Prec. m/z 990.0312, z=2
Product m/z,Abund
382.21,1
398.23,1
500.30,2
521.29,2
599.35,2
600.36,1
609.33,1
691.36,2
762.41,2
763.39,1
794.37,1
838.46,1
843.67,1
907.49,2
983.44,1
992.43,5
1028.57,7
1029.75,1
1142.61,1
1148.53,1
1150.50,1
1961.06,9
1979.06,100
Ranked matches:
* VPLFAAHTNPPAELSSSLK	about even
Precursor neutral mass: 1978.048 Da
Ion assignments:
y5	521.29
b6	599.35
y10	1028.57
y11	1142.61
precursor	1979.06

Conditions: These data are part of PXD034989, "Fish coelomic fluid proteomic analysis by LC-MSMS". Proteins were subjected to digestion with trypsin. The spectra were recorded on timsTOF Pro.